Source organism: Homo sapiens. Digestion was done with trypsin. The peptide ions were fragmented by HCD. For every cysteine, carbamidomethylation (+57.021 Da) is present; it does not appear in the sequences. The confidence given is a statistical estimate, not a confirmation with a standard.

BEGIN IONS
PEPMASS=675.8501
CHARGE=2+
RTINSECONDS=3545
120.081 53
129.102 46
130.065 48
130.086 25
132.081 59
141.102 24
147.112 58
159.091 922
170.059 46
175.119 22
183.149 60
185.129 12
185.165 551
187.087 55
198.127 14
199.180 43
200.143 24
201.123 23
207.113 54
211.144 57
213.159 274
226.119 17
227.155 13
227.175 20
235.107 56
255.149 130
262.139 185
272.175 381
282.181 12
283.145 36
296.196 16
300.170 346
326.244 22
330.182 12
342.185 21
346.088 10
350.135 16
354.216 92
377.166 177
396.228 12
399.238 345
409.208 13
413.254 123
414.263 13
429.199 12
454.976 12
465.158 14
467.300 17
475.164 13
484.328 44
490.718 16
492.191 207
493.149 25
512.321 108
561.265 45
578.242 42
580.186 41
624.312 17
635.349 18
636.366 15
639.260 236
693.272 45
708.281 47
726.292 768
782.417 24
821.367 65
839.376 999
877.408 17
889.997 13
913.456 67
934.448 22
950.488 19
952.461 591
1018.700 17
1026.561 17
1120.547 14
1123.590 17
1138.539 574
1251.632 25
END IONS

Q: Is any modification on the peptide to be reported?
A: None.

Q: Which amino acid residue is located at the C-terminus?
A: K, lysine.

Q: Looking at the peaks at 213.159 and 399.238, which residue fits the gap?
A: The gap is 186.079, which matches tryptophan (W), residue mass 186.079.

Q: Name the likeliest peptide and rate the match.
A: VLWLLSFDDDK (99%)

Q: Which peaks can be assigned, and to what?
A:
m/z 120.081: Imm-F
m/z 129.102: y1-H2O
m/z 130.086: y1-NH3
m/z 147.112: y1
m/z 159.091: Imm-W
m/z 185.165: a2
m/z 199.180: int. LL-CO
m/z 201.123: int. LS
m/z 207.113: int. SF-CO
m/z 213.159: b2
m/z 227.175: int. LL
m/z 235.107: int. SF
m/z 262.139: y2
m/z 272.175: int. LW-CO
m/z 300.170: int. LW
m/z 346.088: int. DDD
m/z 350.135: int. SFD
m/z 377.166: y3
m/z 399.238: b3
m/z 413.254: int. LWL
m/z 465.158: int. SFDD
m/z 475.164: y4-NH3
m/z 484.328: a4
m/z 492.191: y4
m/z 512.321: b4
m/z 561.265: y9-NH3²⁺
m/z 639.260: y5
m/z 708.281: y6-H2O
m/z 726.292: y6
m/z 821.367: y7-H2O
m/z 839.376: y7
m/z 934.448: y8-H2O
m/z 952.461: y8
m/z 1138.539: y9
m/z 1251.632: y10

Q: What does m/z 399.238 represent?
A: m/z 399.238 corresponds to b3, i.e. the first 3 residues (VLW), charge 1+.